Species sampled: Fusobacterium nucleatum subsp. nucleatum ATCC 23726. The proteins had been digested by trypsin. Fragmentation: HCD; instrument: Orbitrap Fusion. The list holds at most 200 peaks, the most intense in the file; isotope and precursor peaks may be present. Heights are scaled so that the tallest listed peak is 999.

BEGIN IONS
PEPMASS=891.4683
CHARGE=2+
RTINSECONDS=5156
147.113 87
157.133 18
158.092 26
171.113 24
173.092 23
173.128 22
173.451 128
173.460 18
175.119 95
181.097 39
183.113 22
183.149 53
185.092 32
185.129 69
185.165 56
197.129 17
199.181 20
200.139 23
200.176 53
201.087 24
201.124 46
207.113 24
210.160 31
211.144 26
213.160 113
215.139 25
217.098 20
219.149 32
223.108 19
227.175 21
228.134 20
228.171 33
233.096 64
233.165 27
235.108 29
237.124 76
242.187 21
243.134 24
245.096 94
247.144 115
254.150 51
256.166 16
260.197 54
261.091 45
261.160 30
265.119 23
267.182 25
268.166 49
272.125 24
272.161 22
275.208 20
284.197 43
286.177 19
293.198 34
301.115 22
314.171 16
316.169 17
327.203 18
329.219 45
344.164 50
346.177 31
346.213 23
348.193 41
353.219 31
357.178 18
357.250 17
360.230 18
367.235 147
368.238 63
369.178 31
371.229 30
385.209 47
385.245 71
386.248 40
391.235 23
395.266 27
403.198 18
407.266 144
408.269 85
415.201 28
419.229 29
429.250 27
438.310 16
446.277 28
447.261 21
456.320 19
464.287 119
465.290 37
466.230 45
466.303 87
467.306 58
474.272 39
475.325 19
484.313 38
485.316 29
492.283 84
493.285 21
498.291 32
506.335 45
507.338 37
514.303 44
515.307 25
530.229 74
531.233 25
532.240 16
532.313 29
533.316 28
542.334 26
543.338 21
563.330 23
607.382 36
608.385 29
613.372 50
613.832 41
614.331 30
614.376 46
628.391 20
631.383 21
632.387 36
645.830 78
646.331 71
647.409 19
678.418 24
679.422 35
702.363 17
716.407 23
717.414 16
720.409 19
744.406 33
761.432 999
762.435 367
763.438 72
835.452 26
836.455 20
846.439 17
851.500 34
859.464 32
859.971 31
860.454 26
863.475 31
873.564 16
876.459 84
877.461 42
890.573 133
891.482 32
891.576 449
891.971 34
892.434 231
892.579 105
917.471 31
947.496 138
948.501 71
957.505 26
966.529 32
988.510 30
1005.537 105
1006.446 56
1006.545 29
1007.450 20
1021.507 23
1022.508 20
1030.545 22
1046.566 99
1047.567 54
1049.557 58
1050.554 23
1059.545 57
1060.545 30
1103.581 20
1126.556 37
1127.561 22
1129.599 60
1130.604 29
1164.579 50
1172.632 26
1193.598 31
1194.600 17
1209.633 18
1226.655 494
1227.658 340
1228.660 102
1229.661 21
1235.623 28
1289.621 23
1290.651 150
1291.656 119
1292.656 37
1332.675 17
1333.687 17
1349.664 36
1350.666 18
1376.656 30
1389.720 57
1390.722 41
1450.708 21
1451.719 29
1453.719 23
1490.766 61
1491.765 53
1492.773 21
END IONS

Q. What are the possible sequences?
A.
  KVTYPM[+15.9949]VADPTGFLAR [99%]

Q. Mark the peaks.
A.
* 175.119 = y1
* 563.330 = y5
* 761.432 = y7
* 876.459 = y8
* 947.496 = y9
* 1046.566 = y10
* 1193.598 = y11
* 1290.651 = y12
* 645.830 = y12(2+)
* 1453.719 = y13
* 228.171 = b2
* 329.219 = b3
* 492.283 = b4
* 1021.507 = b9
* 158.092 = y1-17
* 744.406 = y7-17
* 1129.599 = y11-64
* 1226.655 = y12-64
* 613.832 = y12-64(2+)
* 1389.720 = y13-64
* 1490.766 = y14-64
* 210.160 = b2-18
* 211.144 = b2-17
* 474.272 = b4-18
* 957.505 = b9-64
* 200.176 = a2
* 464.287 = a4
* 859.464 = parent-64(2+)
* 344.164 = PM[+15.9949]V internal
* 403.198 = PTGF internal
* 415.201 = PM[+15.9949]VA internal
* 419.229 = TGFL internal
* 530.229 = PM[+15.9949]VAD internal
* 465.290 = a4 M+1
* 493.285 = b4 M+1
* 531.233 = PM[+15.9949]VAD internal M+1
* 532.240 = PM[+15.9949]VAD internal M+2
* 614.331 = y12-64(2+) M+1
* 646.331 = y12(2+) M+1
* 762.435 = y7 M+1
* 763.438 = y7 M+2
* 859.971 = parent-64(2+) M+1
* 877.461 = y8 M+1
* 948.501 = y9 M+1
* 1022.508 = b9 M+1
* 1047.567 = y10 M+1
* 1130.604 = y11-64 M+1
* 1194.600 = y11 M+1
* 1227.658 = y12-64 M+1
* 1228.660 = y12-64 M+2
* 1229.661 = y12-64 M+3
* 1291.656 = y12 M+1
* 1292.656 = y12 M+2
* 1390.722 = y13-64 M+1
* 1491.765 = y14-64 M+1
* 1492.773 = y14-64 M+2

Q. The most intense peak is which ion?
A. m/z 761.432 is assigned as y7, that is, the last 7 residues (PTGFLAR), charge 1+.